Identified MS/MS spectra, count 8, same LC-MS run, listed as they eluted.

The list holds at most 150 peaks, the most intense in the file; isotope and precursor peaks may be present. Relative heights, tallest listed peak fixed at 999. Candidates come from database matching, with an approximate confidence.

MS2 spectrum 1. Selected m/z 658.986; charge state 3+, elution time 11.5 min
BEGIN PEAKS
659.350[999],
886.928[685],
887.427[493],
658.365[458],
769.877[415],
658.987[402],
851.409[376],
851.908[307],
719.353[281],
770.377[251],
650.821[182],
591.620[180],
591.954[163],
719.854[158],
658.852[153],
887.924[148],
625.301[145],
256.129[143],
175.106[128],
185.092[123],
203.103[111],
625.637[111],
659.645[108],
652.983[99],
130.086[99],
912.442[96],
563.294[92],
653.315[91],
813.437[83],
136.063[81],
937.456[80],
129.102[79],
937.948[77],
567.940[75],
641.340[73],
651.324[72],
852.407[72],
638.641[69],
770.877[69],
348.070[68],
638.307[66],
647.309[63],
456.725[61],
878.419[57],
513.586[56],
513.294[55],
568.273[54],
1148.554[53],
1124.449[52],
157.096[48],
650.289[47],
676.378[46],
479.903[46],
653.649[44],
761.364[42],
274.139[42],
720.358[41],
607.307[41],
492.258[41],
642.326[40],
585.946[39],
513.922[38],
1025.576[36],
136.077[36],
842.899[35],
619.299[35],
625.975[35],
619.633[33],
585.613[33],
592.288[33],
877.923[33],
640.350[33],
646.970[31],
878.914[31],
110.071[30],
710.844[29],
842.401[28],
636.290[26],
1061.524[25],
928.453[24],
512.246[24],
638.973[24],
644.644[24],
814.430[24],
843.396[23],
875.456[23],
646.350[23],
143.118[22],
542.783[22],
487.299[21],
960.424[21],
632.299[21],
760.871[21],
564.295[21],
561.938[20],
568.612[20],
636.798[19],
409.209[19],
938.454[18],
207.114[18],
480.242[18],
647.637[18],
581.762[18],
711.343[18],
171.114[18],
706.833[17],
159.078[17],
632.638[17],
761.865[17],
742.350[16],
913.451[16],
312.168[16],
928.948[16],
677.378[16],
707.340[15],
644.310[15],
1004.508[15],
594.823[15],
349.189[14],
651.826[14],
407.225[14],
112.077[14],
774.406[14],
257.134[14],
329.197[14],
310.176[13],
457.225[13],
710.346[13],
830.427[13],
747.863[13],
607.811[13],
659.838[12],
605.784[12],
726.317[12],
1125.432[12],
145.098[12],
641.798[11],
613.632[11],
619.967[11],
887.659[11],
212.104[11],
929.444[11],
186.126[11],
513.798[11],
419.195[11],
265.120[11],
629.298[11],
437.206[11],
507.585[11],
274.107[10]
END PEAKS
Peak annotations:
m/z 886.928: y15^2
m/z 887.427: y15^2 M+1
m/z 769.877: y13^2
m/z 658.987: prec^3
m/z 851.409: y14^2
m/z 851.908: y14^2 M+1
m/z 719.353: y12^2
m/z 770.377: y13^2 M+1
m/z 650.821: y11^2
m/z 591.620: y15^3
m/z 591.954: y15^3 M+1
m/z 719.854: y12^2 M+1
m/z 887.924: y15^2 M+2
m/z 625.301: y16^3
m/z 256.129: b3-18
m/z 175.106: a2
m/z 185.092: b2-18
m/z 203.103: b2
m/z 625.637: y16^3 M+1
m/z 652.983: prec-18^3
m/z 563.294: y5
m/z 653.315: prec-18^3 M+1
m/z 813.437: y7
m/z 937.456: y16^2
m/z 567.940: y14^3
m/z 651.324: y11^2 M+1
m/z 852.407: y14^2 M+2
m/z 770.877: y13^2 M+2
m/z 878.419: y15-17^2
m/z 568.273: y14^3 M+1
m/z 650.289: b11^2
m/z 676.378: y6
m/z 653.649: prec-18^3 M+2
m/z 761.364: y13-17^2
m/z 274.139: b3
m/z 720.358: y12^2 M+2
m/z 607.307: y10^2
m/z 492.258: y4
m/z 136.077: Imm-Y
m/z 842.899: y14-17^2
m/z 625.975: y16^3 M+2
m/z 592.288: y15^3 M+2
m/z 877.923: y15-18^2
m/z 878.914: y15-17^2 M+1
m/z 110.071: Imm-H
m/z 710.844: y12-17^2
m/z 842.401: y14-18^2
m/z 843.396: y14-17^2 M+1
m/z 542.783: y9^2
m/z 760.871: y13-18^2
m/z 564.295: y5 M+1
m/z 568.612: y14^3 M+2
m/z 409.209: a4
m/z 581.762: b10^2
m/z 711.343: y12-17^2 M+1
m/z 706.833: b12^2
m/z 761.865: y13-17^2 M+1
m/z 742.350: b13^2
m/z 312.168: y3-17
m/z 677.378: y6 M+1
m/z 707.340: b12^2 M+1
m/z 651.826: y11^2 M+2
m/z 407.225: y7^2
m/z 257.134: b3-18 M+1
m/z 329.197: y3
m/z 710.346: y12-18^2
m/z 607.811: y10^2 M+1
m/z 419.195: b4-18
m/z 265.120: int(YT)
m/z 437.206: b4
Match: TTAYTHSERDHLAYGPR
Reliability: confident
Looks chimeric with: AVSGETQTELQR/2 at m/z 659.83, with b2 171.114, y5 646.350, y6 774.406, y7 875.456, y8 1004.508, y9 1061.524, y10 1148.554

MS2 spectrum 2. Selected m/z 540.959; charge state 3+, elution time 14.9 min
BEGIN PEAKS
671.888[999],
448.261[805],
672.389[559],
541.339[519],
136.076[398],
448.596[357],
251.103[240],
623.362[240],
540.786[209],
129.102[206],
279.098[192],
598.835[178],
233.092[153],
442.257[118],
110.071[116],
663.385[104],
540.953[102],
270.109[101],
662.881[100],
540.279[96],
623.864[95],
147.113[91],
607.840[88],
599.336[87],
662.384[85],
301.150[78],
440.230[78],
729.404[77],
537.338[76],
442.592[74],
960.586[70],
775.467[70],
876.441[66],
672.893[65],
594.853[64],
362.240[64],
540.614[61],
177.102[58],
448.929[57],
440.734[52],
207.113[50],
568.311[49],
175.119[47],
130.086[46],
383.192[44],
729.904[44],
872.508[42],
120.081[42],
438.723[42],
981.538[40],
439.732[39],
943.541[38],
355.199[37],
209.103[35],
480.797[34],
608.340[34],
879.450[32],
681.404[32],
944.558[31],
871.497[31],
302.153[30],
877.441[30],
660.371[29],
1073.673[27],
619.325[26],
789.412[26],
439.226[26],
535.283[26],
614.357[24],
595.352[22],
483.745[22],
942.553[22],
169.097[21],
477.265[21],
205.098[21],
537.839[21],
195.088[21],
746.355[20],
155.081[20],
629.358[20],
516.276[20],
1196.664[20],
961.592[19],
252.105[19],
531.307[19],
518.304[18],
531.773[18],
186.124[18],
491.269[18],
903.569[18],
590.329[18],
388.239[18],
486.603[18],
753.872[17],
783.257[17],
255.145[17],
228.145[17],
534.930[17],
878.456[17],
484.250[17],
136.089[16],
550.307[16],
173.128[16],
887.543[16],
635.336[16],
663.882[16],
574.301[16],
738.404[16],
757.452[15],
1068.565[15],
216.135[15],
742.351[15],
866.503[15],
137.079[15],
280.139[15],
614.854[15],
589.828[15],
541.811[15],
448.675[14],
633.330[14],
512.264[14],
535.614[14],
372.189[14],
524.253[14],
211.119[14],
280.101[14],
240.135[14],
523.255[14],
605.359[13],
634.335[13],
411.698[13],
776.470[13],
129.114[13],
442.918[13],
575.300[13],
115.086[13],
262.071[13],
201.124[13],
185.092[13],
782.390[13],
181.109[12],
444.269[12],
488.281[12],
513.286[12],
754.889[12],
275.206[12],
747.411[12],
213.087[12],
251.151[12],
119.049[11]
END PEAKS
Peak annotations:
m/z 671.888: y13^2
m/z 448.261: y13^3
m/z 672.389: y13^2 M+1
m/z 136.076: Imm-Y
m/z 448.596: y13^3 M+1
m/z 251.103: a2
m/z 623.362: y12^2
m/z 129.102: y1-18
m/z 279.098: b2
m/z 663.385: y13-18^2 M+1
m/z 270.109: int(DPG)
m/z 662.881: y13-18^2
m/z 623.864: y12^2 M+1
m/z 147.113: y1
m/z 662.384: y6
m/z 301.150: int(GKD)
m/z 729.404: y14^2
m/z 537.338: y10^2
m/z 960.586: y9
m/z 775.467: y7
m/z 672.893: y13^2 M+2
m/z 594.853: y11^2
m/z 362.240: y3
m/z 448.929: y13^3 M+2
m/z 568.311: int(PGDLGK)
m/z 130.086: y1-17
m/z 383.192: int(PGDL)
m/z 729.904: y14^2 M+1
m/z 480.797: y9^2
m/z 302.153: int(GKD) M+1
m/z 1073.673: y10
m/z 535.283: prec-17^3
m/z 614.357: y12-18^2
m/z 595.352: y11^2 M+1
m/z 477.265: y4
m/z 537.839: y10^2 M+1
m/z 155.081: int(PG)
m/z 961.592: y9 M+1
m/z 252.105: a2 M+1
m/z 186.124: int(GK)
m/z 903.569: y8
m/z 388.239: y7^2
m/z 486.603: y14^3
m/z 663.882: y13-18^2 M+2
m/z 757.452: y7-18
m/z 216.135: int(SK)
m/z 137.079: Imm-Y M+1
m/z 614.854: y12-18^2 M+1
m/z 535.614: prec-17^3 M+1
m/z 280.101: b2 M+1
m/z 605.359: y5
m/z 776.470: y7 M+1
m/z 185.092: int(DP-28)
m/z 275.206: y2
m/z 213.087: int(DP)
Match: YDPGDLGKLGKDSKK
Reliability: confident

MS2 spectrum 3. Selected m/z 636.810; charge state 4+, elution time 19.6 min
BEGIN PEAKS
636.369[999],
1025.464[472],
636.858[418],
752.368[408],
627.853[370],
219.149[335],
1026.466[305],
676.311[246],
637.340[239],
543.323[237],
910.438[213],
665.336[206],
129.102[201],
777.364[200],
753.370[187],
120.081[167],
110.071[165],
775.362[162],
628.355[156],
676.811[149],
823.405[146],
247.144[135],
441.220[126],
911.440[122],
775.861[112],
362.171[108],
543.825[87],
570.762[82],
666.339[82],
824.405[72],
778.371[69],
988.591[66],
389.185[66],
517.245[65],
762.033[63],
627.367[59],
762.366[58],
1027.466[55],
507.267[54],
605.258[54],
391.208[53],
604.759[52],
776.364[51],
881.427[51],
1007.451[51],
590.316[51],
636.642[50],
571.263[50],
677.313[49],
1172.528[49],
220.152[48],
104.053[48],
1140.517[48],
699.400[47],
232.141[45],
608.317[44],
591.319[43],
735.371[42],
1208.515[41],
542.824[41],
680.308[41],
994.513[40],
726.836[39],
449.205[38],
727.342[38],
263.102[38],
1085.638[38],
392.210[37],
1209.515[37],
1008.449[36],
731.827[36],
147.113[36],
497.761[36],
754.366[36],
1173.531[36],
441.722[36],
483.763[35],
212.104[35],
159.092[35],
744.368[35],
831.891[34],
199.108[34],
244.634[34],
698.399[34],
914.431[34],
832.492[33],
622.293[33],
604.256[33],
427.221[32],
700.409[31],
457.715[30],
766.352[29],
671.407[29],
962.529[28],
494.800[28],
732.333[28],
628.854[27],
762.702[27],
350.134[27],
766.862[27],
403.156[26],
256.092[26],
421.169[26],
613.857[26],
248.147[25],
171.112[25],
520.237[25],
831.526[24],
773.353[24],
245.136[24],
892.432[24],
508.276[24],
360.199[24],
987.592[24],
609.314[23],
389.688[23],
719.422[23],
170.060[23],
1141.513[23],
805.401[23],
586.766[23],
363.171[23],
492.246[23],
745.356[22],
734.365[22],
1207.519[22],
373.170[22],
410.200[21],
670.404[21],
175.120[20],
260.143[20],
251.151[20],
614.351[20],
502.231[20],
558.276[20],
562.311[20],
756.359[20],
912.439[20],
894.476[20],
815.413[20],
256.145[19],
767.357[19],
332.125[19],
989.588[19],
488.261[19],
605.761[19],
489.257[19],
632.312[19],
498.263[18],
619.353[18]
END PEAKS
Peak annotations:
m/z 1025.464: y10-18
m/z 1026.466: y10-18 M+1
m/z 676.311: y13^2
m/z 777.364: y8
m/z 110.071: Imm-H
m/z 775.362: y15^2
m/z 676.811: y13^2 M+1
m/z 441.220: b7^2
m/z 775.861: y15^2 M+1
m/z 570.762: y11^2
m/z 778.371: y8 M+1
m/z 389.185: y8^2
m/z 517.245: y6
m/z 762.033: y21^3
m/z 762.366: y21^3 M+1
m/z 1027.466: y10-18 M+2
m/z 776.364: y15^2 M+2
m/z 881.427: b7
m/z 571.263: y11^2 M+1
m/z 677.313: y13^2 M+2
m/z 104.053: Imm-M
m/z 1140.517: y11
m/z 232.141: y2
m/z 680.308: y7
m/z 994.513: b8
m/z 726.836: y14^2
m/z 449.205: y9-17^2
m/z 727.342: y14^2 M+1
m/z 497.761: b8^2
m/z 441.722: b7^2 M+1
m/z 744.368: b6
m/z 914.431: y9
m/z 457.715: y9^2
m/z 766.352: y15-18^2
m/z 762.702: y21^3 M+2
m/z 389.688: y8^2 M+1
m/z 1141.513: y11 M+1
m/z 410.200: int(PTPN)
m/z 175.120: y1
m/z 260.143: b2
m/z 815.413: b14^2
m/z 632.312: prec-17^4
m/z 498.263: b8^2 M+1
Match: MKNQEIHLPTPNPEHPYGGGNGR as its M+1 isotope
Reliability: probable

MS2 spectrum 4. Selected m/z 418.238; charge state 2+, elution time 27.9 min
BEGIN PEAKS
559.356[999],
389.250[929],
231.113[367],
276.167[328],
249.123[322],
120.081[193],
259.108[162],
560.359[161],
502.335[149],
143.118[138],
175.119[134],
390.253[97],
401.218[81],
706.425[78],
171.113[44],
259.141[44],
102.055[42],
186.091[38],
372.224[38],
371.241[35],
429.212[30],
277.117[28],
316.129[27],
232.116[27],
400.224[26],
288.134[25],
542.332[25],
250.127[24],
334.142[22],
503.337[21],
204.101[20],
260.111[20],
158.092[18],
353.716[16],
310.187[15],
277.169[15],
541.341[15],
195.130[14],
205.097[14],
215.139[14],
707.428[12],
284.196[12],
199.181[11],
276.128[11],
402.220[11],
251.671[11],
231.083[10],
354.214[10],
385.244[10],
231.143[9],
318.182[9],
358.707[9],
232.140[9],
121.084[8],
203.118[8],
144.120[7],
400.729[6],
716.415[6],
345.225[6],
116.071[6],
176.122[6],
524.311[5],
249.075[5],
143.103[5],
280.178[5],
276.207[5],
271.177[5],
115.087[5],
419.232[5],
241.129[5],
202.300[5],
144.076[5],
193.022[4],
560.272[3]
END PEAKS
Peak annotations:
m/z 559.356: y5
m/z 389.250: y3
m/z 276.167: y2
m/z 249.123: a2
m/z 120.081: Imm-F
m/z 259.108: b2-18
m/z 560.359: y5 M+1
m/z 502.335: y4
m/z 143.118: int(GL-28)
m/z 175.119: y1
m/z 390.253: y3 M+1
m/z 706.425: y6
m/z 171.113: int(GL)
m/z 259.141: y2-17
m/z 102.055: a1
m/z 372.224: y3-17
m/z 371.241: y3-18
m/z 429.212: b4-18
m/z 277.117: b2
m/z 316.129: b3-18
m/z 542.332: y5-17
m/z 250.127: a2 M+1
m/z 334.142: b3
m/z 503.337: y4 M+1
m/z 260.111: b2-18 M+1
m/z 158.092: y1-17
m/z 353.716: y6^2
m/z 277.169: y2 M+1
m/z 541.341: y5-18
m/z 205.097: int(FG)
m/z 215.139: int(LT)
m/z 707.428: y6 M+1
m/z 284.196: int(GLL)
m/z 251.671: y4^2
m/z 354.214: y6^2 M+1
m/z 385.244: int(GLLT)
m/z 318.182: int(FGL)
m/z 121.084: Imm-F M+1
m/z 144.120: int(GL-28) M+1
m/z 176.122: y1 M+1
m/z 280.178: y5^2
m/z 271.177: y5-18^2
Match: EFGLLTR
Reliability: confident

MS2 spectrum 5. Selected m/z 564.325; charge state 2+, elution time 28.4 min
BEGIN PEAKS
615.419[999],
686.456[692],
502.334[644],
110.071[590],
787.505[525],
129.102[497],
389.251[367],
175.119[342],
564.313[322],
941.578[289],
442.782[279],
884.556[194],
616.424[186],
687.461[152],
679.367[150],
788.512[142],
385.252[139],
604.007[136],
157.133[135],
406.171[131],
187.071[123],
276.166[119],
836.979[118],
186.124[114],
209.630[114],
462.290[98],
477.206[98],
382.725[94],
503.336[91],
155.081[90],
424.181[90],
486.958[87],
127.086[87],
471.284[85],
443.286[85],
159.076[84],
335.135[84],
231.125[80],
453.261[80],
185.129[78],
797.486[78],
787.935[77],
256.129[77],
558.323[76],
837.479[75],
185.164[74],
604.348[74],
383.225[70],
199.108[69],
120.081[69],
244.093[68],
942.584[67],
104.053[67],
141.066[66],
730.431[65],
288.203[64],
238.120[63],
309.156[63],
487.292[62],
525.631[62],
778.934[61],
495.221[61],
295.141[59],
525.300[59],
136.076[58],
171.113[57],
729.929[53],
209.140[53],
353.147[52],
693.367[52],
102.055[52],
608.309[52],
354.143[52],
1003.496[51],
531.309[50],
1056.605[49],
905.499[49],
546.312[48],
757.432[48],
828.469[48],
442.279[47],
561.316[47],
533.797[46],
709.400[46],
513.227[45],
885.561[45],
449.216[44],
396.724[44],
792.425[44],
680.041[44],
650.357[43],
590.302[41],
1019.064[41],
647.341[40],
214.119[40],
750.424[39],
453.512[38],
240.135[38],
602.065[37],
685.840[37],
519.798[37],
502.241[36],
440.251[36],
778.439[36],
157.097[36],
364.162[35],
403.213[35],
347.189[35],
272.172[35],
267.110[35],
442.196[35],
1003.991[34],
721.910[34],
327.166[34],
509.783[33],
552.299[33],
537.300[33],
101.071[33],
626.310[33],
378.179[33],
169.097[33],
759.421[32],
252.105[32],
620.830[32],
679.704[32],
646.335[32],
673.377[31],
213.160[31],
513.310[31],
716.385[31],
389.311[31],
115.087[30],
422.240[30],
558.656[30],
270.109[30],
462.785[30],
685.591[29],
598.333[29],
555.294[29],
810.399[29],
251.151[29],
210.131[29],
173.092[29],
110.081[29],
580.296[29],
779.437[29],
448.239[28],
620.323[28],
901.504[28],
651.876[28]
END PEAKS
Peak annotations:
m/z 615.419: y5
m/z 686.456: y6
m/z 502.334: y4
m/z 787.505: y7
m/z 389.251: y3
m/z 175.119: y1
m/z 941.578: y9
m/z 442.782: y8^2
m/z 884.556: y8
m/z 616.424: y5 M+1
m/z 687.461: y6 M+1
m/z 788.512: y7 M+1
m/z 385.252: y7-18^2
m/z 157.133: int(AL-28)
m/z 187.071: b2
m/z 276.166: y2
m/z 462.290: y9-18^2
m/z 503.336: y4 M+1
m/z 155.081: int(GP)
m/z 424.181: b5-18
m/z 127.086: int(GP-28)
m/z 443.286: y8^2 M+1
m/z 159.076: a2
m/z 185.129: int(AL)
m/z 256.129: int(GPT)
m/z 199.108: int(PT)
m/z 244.093: b3
m/z 942.584: y9 M+1
m/z 238.120: int(GPT-18)
m/z 495.221: b6-18
m/z 171.113: int(PT-28)
m/z 608.309: b7-18
m/z 1056.605: y10
m/z 513.227: b6
m/z 885.561: y8 M+1
m/z 519.798: y10-18^2
m/z 442.196: b5
m/z 327.166: int(GPTA)
m/z 626.310: b7
m/z 270.109: int(DGP)
m/z 173.092: int(TA)
Match: ADGPTALILTR
Reliability: confident

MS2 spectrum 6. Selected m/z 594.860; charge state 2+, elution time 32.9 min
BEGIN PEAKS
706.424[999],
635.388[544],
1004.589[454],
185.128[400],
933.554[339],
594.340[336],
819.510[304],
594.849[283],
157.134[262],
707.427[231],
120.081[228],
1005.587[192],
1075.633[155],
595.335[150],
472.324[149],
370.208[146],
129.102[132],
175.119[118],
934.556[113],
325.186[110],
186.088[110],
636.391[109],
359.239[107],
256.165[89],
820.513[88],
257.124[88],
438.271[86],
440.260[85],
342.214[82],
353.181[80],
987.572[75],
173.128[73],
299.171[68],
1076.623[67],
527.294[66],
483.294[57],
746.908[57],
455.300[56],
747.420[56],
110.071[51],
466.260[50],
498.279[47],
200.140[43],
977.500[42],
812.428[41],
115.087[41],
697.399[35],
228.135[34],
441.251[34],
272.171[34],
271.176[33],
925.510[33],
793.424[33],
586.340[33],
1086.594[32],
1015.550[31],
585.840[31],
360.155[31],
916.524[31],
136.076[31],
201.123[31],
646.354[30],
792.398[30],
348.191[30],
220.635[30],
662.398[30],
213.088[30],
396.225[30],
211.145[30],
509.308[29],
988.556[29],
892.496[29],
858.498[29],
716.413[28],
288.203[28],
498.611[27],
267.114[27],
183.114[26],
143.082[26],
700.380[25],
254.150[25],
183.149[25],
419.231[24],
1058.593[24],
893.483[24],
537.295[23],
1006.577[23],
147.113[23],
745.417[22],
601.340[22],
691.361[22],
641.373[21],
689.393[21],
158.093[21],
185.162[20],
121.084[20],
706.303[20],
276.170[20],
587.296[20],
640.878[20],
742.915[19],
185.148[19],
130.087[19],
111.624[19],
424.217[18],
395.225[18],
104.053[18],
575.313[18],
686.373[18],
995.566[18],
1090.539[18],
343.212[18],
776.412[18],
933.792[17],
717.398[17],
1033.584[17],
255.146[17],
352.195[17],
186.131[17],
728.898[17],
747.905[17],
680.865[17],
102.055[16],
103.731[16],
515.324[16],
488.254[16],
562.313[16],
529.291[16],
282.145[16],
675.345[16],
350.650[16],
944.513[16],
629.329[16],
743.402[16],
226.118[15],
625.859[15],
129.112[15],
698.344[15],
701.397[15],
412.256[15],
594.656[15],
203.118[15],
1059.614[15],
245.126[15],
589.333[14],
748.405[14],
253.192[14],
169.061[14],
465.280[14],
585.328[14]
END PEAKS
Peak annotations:
m/z 706.424: y6
m/z 635.388: y5
m/z 1004.589: y9
m/z 185.128: b2
m/z 933.554: y8
m/z 819.510: y7
m/z 157.134: a2
m/z 707.427: y6 M+1
m/z 1005.587: y9 M+1
m/z 1075.633: y10
m/z 472.324: y4
m/z 370.208: b4
m/z 175.119: y1
m/z 934.556: y8 M+1
m/z 186.088: int(AN)
m/z 636.391: y5 M+1
m/z 359.239: y3
m/z 256.165: b3
m/z 820.513: y7 M+1
m/z 257.124: int(AAN)
m/z 342.214: y3-17
m/z 353.181: b4-17
m/z 299.171: int(ANL)
m/z 483.294: b5
m/z 455.300: y4-17
m/z 200.140: int(NL-28)
m/z 115.087: int(AA-28)
m/z 228.135: int(NL)
m/z 271.176: y2-17
m/z 586.340: prec-17^2
m/z 916.524: y8-17
m/z 136.076: Imm-Y
m/z 348.191: int(LAY)
m/z 288.203: y2
m/z 143.082: int(AA)
m/z 419.231: int(AYIA)
m/z 1058.593: y10-17
m/z 689.393: y6-17
m/z 158.093: y1-17
m/z 717.398: b7
m/z 352.195: b4-18
m/z 129.112: Imm-R
m/z 465.280: b5-18
Match: LAANLAYIAIR
Reliability: confident
Looks chimeric with: M[+15.9949]FEDNKLLGNFKLDGISPAPR/4 at m/z 595.31, with y2 272.171, y4 440.260, y5 527.294, y7 697.399, y8 812.428, y9 925.510

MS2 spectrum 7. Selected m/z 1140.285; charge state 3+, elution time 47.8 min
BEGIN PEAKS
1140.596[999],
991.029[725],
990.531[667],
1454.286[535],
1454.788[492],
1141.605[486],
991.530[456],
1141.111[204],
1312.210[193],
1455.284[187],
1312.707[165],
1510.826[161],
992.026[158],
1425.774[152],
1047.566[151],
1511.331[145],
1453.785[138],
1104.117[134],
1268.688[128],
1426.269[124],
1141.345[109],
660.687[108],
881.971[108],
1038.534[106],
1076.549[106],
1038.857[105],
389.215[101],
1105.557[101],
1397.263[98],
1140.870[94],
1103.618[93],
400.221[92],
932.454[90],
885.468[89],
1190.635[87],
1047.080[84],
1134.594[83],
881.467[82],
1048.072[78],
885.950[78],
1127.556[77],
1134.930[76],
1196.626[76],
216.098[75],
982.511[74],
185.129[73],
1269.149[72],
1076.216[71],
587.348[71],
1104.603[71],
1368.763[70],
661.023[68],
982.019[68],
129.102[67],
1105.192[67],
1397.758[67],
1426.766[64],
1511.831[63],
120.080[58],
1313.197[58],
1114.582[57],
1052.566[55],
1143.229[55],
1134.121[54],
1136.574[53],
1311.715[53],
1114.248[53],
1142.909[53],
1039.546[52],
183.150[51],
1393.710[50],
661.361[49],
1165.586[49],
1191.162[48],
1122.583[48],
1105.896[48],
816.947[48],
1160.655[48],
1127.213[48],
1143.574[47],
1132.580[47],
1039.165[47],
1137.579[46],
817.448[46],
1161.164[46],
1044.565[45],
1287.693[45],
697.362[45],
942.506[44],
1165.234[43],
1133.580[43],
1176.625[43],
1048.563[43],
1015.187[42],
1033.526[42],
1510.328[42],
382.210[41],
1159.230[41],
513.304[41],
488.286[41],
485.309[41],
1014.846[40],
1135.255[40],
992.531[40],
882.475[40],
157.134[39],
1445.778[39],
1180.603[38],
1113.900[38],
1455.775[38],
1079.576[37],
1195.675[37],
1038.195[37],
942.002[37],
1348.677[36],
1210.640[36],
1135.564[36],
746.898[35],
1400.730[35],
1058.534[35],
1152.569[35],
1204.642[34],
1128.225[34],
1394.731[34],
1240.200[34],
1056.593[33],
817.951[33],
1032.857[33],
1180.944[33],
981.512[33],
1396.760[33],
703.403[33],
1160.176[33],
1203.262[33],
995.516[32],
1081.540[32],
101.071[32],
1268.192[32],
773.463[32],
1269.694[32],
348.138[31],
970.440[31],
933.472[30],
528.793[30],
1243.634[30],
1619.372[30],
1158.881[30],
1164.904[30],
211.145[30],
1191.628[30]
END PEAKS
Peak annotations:
m/z 1453.785: y28^2
m/z 881.971: y16^2 M+1
m/z 1397.263: y26^2 M+1
m/z 400.221: b4
m/z 1134.594: prec-17^3
m/z 881.467: y16^2
m/z 1134.930: prec-17^3 M+1
m/z 185.129: b2
m/z 1397.758: y26^2 M+2
m/z 1311.715: y24^2
m/z 816.947: y15^2
m/z 817.448: y15^2 M+1
m/z 1176.625: y10-17
m/z 1510.328: y29^2
m/z 382.210: b4-18
m/z 513.304: b5
m/z 485.309: a5
m/z 1135.255: prec-17^3 M+2
m/z 882.475: y16^2 M+2
m/z 157.134: a2
m/z 1056.593: y9
m/z 817.951: y15^2 M+2
m/z 1396.760: y26^2
m/z 995.516: y18^2
m/z 101.071: Imm-Q
m/z 1268.192: y23^2
m/z 773.463: y6
m/z 528.793: y9^2
Match: LASQLGGGLSGVLYILDEPTAGLHPADTDRLLR
Reliability: probable

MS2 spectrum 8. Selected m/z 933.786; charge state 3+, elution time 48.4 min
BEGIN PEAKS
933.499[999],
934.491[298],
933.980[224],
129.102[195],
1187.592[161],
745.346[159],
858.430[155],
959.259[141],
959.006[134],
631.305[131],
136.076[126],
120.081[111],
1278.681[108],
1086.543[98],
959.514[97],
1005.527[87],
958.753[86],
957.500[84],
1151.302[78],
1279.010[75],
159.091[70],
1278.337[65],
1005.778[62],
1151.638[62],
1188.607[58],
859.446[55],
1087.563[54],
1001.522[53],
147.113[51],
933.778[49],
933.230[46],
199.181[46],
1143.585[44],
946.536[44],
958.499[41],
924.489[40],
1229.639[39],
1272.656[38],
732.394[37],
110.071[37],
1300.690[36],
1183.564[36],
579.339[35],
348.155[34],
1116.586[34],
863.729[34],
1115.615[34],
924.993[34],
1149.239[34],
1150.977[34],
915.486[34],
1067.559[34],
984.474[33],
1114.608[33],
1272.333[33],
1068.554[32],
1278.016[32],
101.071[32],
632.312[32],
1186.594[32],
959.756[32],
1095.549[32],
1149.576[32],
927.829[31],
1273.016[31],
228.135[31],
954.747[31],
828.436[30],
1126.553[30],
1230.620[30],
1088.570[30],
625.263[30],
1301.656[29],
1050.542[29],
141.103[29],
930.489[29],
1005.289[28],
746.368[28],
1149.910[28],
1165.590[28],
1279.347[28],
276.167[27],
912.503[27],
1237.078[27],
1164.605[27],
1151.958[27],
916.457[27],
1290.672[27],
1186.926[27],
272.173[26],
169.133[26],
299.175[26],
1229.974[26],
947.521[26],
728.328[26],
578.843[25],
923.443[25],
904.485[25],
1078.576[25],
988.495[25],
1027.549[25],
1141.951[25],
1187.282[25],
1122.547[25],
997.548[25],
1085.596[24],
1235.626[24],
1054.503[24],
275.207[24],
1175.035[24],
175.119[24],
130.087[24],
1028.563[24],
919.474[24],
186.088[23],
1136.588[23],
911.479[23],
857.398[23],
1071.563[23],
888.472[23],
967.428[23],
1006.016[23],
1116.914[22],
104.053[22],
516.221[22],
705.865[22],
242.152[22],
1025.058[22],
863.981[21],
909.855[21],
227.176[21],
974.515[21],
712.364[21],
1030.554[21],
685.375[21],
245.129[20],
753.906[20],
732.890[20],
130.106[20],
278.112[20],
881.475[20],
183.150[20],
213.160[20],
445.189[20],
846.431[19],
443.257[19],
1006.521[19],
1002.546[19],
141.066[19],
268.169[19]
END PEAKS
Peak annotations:
m/z 1187.592: y10
m/z 745.346: y6
m/z 858.430: y7
m/z 631.305: y5
m/z 136.076: Imm-Y
m/z 120.081: Imm-F
m/z 1086.543: y9
m/z 957.500: y8
m/z 933.778: prec^3
m/z 958.499: y8 M+1
m/z 1300.690: y11
m/z 348.155: b3
m/z 101.071: Imm-Q
m/z 632.312: y5 M+1
m/z 625.263: b5
m/z 276.167: y2
m/z 728.328: y6-17
m/z 175.119: y1
m/z 967.428: b8-17
m/z 104.053: Imm-M
m/z 705.865: y12-18^2
m/z 242.152: int(VAA)
Match: EAFYNPYVAAGMGQITEVINPEETR
Reliability: confident

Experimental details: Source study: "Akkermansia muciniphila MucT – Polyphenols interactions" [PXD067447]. Taxonomy: Akkermansia muciniphila ATCC BAA-835. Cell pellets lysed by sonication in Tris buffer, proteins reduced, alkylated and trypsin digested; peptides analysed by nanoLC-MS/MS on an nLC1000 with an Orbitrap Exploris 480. The digest was prepared with trypsin. Spectra were acquired by HCD fragmentation; the instrument was Orbitrap Exploris 480.